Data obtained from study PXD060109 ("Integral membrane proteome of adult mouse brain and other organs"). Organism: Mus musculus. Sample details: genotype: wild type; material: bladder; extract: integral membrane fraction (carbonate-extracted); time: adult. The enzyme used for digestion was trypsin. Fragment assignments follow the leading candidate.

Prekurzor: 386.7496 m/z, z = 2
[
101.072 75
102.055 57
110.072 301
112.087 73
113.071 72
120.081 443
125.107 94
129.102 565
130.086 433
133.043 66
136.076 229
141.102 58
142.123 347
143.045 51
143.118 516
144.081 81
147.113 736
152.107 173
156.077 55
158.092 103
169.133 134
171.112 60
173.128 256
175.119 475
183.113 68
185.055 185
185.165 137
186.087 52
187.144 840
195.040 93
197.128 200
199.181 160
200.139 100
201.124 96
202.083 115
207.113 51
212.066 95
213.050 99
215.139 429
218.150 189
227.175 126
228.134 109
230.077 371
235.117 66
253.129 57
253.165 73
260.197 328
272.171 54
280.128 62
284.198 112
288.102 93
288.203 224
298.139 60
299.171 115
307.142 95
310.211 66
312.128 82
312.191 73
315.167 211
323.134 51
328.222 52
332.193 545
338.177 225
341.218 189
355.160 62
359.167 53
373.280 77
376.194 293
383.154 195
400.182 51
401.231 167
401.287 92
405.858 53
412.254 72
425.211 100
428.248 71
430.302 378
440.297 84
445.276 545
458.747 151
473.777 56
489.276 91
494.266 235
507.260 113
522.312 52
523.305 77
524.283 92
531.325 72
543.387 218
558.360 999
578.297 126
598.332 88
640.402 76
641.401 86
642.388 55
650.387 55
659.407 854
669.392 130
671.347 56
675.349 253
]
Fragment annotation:
y1-H2O+: 129.102
y1-NH3+: 130.086
y1+: 147.113
a2+: 187.144
b2-H2O+: 197.128
y2-H2O+: 200.139
y2-NH3+: 201.124
b2+: 215.139
y2+: 218.150
internal LNA: 299.171
b3-H2O+: 310.211
y3-NH3+: 315.167
b3+: 328.222
y3+: 332.193
internal LLN: 341.218
internal LLNA: 412.254
y4-NH3+: 428.248
y4+: 445.276
y5+: 558.360
y6-H2O+: 641.401
y6+: 659.407
Peptide matches: {"LTLLNAK": "strong, 85%", "none of these": "very weak, 15%"}
PTMs: none
Monoisotopic mass: 771.4854 Da
Precursor error: -1.0 ppm
Intensity explained: 41%
Bond coverage: 6 of 6
Neutral mass: 771.485 Da
Residues the ladder does not order: none